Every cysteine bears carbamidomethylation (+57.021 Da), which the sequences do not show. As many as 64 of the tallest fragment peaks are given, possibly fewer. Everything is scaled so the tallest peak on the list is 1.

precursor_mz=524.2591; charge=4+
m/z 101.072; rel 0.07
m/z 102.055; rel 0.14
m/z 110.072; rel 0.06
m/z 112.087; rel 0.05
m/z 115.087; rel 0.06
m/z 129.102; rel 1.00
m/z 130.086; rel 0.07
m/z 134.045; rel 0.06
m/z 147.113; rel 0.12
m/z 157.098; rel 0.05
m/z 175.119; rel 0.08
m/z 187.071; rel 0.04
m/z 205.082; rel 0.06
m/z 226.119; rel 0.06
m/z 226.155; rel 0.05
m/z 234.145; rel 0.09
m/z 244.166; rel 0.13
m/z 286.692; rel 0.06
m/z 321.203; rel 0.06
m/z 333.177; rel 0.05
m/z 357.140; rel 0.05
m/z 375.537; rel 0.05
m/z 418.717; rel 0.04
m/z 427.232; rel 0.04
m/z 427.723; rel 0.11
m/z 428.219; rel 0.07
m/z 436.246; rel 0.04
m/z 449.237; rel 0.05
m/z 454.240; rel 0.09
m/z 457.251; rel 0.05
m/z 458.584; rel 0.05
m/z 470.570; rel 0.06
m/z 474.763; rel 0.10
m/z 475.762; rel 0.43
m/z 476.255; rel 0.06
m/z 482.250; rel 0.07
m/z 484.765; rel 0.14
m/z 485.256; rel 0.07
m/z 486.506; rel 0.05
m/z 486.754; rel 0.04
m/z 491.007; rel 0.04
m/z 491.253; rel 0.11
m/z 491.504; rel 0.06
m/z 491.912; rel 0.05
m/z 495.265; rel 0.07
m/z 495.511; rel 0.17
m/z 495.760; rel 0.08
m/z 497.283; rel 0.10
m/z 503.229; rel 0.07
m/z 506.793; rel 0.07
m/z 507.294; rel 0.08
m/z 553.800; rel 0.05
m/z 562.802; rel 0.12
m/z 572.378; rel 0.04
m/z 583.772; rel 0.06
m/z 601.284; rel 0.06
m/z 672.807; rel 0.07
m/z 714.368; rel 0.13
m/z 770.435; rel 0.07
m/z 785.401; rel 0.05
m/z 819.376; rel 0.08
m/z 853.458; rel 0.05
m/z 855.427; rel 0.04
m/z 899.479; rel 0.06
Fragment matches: none made
Assignment: no confident match

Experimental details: The sample derives from Homo sapiens. Sample details: material: cultured cells (cell line). The measurements were made on Q Exactive HF.